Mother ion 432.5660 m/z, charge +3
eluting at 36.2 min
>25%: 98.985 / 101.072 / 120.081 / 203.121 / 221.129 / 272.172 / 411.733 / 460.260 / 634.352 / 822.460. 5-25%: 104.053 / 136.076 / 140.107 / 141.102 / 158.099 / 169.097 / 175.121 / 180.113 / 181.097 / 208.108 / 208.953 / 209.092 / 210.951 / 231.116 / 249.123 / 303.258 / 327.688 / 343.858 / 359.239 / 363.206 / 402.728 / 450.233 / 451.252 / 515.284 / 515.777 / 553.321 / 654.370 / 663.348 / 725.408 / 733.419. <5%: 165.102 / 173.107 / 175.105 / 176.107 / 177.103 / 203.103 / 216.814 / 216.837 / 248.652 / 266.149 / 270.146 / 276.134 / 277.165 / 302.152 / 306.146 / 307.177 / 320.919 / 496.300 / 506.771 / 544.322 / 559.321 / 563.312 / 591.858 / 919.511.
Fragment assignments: a2 at 221.129 | y8++ at 460.260 | y7 at 822.460 | y7++ at 411.733 | imm Q at 101.072 | imm F at 120.081 | y9-NH3++ at 515.777 | y6 at 725.408 | y5 at 654.370 | y4 at 553.321 | b2 at 249.123 | y9-H2O++ at 515.284 | y7-H2O++ at 402.728 | y1 at 175.121 | b2-H2O at 231.116 | y5++ at 327.688 | internal-PA-CO at 141.102 | internal-PA at 169.097 | y8-H2O++ at 451.252 | y6++ at 363.206 | y2 at 359.239 | internal-FQ at 276.134 | y3++ at 248.652 | internal-PPA at 266.149 | y4++ at 277.165 | y3 at 496.300 | y8+++ at 307.177 | internal-PAT at 270.146 | y8 at 919.511
Sequence: TFQPPATGHK(+56.03)R - high
Chemical formula: C58H90N18O16 | Calculated mass: 1294.6782 Da | Mass error: -1.6 ppm | Explained intensity: 63% | From protein: Gasdermin-D (GSDMD, P57764) | Residues: 239-249 | Taxon: Homo sapiens | Observed mass: 1294.676 Da | Stretches of unproven order: T1-F2

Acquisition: The sample analysed here came from Homo sapiens. Conditions of this sample: strain: U2OS; material: cells (histone gel bands from total extract). The digestion used trypsin. MS2 spectra: HCD, acquired on Q Exactive HF.